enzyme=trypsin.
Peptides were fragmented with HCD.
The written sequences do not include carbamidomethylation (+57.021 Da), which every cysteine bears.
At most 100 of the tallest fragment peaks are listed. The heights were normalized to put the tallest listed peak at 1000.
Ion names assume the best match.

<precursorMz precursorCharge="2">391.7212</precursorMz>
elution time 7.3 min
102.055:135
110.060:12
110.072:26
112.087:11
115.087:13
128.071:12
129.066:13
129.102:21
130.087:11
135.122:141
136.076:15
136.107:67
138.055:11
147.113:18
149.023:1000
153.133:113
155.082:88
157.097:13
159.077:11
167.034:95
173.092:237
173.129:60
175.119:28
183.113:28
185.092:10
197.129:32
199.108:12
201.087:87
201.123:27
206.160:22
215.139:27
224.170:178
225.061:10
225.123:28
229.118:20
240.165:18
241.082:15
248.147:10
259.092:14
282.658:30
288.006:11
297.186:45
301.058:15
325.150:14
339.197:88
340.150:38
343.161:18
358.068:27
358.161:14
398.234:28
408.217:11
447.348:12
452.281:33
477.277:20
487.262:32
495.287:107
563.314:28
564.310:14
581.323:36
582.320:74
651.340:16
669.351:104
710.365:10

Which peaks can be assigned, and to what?
135.122: y1-H2O
136.107: y1-NH3
153.133: y1
173.129: a2
183.113: b2-H2O
201.123: b2
240.165: y2
248.147: y5++
282.658: y6-H2O++
297.186: y3
343.161: internal SPTG
398.234: y4
477.277: y5-H2O
495.287: y5
564.310: y6-H2O
582.320: y6
651.340: y7-H2O
669.351: y7

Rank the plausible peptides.
ISSPTGSK[+6.0201]
ID confidence: 0.99
Lower-ranked matches: none in contention

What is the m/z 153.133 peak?
The signal at m/z 153.133 is annotated y1: the last residue (K), charge 1+.

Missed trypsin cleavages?
Zero.

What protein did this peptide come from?
Prohibitin-2 (Phb2, O35129), residues 90 to 97.